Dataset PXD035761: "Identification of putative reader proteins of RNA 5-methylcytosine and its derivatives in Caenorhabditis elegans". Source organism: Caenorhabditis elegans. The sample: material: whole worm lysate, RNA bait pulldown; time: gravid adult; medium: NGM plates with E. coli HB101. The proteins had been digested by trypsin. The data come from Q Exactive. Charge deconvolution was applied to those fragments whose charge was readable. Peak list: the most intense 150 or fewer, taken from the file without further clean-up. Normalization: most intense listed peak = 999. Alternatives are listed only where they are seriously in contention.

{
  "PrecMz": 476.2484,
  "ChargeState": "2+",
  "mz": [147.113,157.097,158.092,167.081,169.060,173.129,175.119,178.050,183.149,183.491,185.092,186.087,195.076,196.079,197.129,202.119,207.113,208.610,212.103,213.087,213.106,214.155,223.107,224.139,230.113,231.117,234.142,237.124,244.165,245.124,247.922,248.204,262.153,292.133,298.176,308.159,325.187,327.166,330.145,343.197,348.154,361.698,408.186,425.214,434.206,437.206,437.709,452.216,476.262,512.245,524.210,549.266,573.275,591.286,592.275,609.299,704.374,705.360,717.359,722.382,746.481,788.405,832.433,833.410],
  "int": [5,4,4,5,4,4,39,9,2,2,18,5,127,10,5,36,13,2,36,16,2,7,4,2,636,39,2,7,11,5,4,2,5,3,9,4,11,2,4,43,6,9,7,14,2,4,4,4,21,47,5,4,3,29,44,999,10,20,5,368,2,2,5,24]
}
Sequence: TQLPSYSR, high
Mods: none; Formula: C41H66N12O14; Calculated mass: 950.4821 Da; Mass error: +0.1 ppm; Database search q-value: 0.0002; Observed mass: 950.482 Da
Interpreted peaks:
609.299	y5
230.113	b2
722.382	y6
512.245	y4
592.275	y5-NH3
343.197	b3
231.117	b2 iso1
175.119	y1
202.119	a2
212.103	b2-H2O
591.286	y5-H2O
833.410	y7-NH3
705.360	y6-NH3
185.092	internal PS
213.087	b2-NH3
425.214	y3
325.187	b3-H2O
704.374	y6-H2O
298.176	internal LPS
361.698	y6^2+
408.186	y3-NH3
348.154	internal PSY
262.153	y2
832.433	y7-H2O
245.124	y2-NH3
167.081	internal PS-H2O
158.092	y1-NH3
157.097	internal PS-CO
330.145	internal PSY-H2O
213.106	b2-H2O iso1